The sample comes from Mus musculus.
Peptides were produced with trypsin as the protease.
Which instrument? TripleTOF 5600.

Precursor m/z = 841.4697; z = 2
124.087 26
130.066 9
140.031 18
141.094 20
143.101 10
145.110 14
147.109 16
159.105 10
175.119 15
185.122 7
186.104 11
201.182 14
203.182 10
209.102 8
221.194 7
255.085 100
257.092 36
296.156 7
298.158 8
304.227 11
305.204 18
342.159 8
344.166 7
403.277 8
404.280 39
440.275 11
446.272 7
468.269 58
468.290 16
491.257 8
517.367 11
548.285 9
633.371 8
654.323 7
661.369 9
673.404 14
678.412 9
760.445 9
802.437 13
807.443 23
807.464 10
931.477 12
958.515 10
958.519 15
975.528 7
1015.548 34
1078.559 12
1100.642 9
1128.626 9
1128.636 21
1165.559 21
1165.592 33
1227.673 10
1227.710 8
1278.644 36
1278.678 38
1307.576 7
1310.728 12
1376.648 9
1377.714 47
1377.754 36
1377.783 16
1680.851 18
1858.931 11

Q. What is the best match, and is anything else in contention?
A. [+304.2054]-VISFEEQVASIR - 99%

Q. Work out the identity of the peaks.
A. y1+ = 175.119, y4+ = 446.272, y6+ = 673.404, y7+ = 802.437, y8+ = 931.477, y9+ = 1078.559, y10+ = 1165.592, y11+ = 1278.678, b1+ = 404.280, b2+ = 517.367, b10-NH3+ = 1377.714

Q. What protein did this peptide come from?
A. COP9 signalosome complex subunit 4 (Cops4, O88544), residues 96 to 107.

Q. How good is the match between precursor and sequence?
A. The calculated m/z is 841.4749, so the error is -6.2 ppm.

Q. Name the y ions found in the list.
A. y1, y4, y6, y7, y8, y9, y10 and y11.

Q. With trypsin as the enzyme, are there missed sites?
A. Missed sites: 0.